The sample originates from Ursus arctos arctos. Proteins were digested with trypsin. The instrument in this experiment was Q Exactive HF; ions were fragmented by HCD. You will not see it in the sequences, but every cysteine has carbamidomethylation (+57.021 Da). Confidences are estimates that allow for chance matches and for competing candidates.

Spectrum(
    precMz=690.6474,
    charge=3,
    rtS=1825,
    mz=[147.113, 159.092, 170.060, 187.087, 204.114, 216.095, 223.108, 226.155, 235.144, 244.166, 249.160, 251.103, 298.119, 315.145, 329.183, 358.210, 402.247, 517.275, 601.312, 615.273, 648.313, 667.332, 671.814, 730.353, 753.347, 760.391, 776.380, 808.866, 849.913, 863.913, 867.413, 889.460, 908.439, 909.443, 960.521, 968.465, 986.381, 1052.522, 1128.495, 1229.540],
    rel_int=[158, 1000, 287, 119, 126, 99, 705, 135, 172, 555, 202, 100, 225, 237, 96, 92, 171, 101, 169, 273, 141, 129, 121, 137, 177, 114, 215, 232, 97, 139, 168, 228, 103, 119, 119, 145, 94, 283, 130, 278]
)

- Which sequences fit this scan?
  SYWQYITCTHEGWNPK
Estimated probability: 99%

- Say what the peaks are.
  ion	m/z
y1	147.113
y2	244.166
y3	358.210
y5	601.312
y6	730.353
y7	867.413
y8	968.465
y9	1128.495
y10	1229.540
y10^2	615.273
y11^2	671.814
y12^2	753.347
b2	251.103
y2-H2O	226.155
y13-NH3^2	808.866
a2	223.108
int. WQ	315.145
imm(W)	159.092

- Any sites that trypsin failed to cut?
  Zero missed sites.

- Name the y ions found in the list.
  y1, y2, y3, y5, y6, y7, y8, y9, y10, y11 and y12.